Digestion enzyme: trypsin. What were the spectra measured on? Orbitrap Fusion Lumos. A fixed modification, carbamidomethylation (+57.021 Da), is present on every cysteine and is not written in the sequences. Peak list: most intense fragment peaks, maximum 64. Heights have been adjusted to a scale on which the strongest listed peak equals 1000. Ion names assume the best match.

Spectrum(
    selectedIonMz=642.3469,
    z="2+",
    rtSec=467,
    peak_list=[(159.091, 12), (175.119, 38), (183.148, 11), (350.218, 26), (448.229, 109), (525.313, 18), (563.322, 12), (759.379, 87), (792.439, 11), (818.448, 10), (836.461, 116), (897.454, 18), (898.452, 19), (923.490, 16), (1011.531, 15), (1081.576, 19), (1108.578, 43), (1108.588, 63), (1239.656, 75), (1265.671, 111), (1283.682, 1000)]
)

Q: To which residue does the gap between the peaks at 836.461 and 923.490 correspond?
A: The residue mass of serine (S) is 87.032, which matches the gap of 87.029.

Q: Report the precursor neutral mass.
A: The calculation (m/z − 1.00728) × 2 returns 1282.679 Da.

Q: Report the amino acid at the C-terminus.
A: The residue is arginine (R).

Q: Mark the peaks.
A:
prec	1283.68
b8	836.46
y3	448.23
y6	759.38
y9-NH3	1108.59
y1	175.12
y7-NH3	898.45
b5	525.31
b9	923.49
y8-NH3	1011.53
immonium W	159.09
b8-H2O	818.45

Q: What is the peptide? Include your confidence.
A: GTPLRPVDSWR
Match probability: 99%

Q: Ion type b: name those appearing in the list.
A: b5, b8 and b9.

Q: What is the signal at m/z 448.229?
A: The signal at m/z 448.229 is annotated y3: the last 3 residues (SWR), charge 1+.

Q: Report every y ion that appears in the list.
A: y1, y3 and y6.

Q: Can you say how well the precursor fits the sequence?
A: +0.8 ppm, based on a calculated m/z of 642.3464.